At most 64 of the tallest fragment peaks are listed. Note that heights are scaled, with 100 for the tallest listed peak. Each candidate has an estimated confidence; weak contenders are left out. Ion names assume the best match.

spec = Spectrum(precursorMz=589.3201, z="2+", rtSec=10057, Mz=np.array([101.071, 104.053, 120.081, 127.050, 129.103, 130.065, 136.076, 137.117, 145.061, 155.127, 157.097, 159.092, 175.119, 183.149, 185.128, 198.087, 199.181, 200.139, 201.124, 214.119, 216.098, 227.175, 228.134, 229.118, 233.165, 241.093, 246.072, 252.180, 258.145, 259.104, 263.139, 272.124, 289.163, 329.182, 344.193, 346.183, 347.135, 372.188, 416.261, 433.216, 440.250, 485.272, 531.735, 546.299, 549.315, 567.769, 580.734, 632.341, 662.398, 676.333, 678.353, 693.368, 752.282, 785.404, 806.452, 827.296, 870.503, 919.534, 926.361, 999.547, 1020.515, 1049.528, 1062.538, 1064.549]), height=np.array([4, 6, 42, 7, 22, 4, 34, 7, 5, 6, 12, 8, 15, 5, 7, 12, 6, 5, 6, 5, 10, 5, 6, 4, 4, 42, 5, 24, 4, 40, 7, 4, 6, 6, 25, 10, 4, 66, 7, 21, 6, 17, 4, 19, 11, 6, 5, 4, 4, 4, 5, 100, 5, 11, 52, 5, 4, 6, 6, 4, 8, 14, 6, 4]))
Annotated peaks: 120.081 imm(F), 145.061 b1, 175.119 y1, 199.181 LI-CO internal, 200.139 NL-CO internal, 201.124 LS internal, 227.175 LI internal, 228.134 NL internal, 241.093 b2-H2O, 258.145 LSG internal, 259.104 b2, 289.163 y2, 344.193 a3, 346.183 y3, 372.188 b3, 433.216 y4, 485.272 b4, 546.299 y5, 632.341 b5, 693.368 y6, 806.452 y7, 919.534 y8
Peptide: (+43.01)-TNLIFLSGNR (0.99)
Matched intensity: 61%; Bond coverage: 9 of 9; Protein's organism: Homo sapiens; Neutral mass: 1176.626 Da; Residues whose order the peaks leave open: none

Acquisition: Sample: Homo sapiens. SILAC-labelled rho0 and 143B.TK- cells mixed; proteome analysed unfractionated or pH-fractionated; peptides fractionated and TiO2-enriched for phosphopeptides; ubiquitin remnant enrichment; shotgun LC-MS/MS on Q Exactive. The sample: material: cells; strain: 143B.TK- and its rho0 derivative (mixed); method: SILAC labelling, Q Exactive; silac mix: rho0 cells versus parental 143B.TK- cells. The proteins were cleaved with trypsin. Fragmentation by HCD.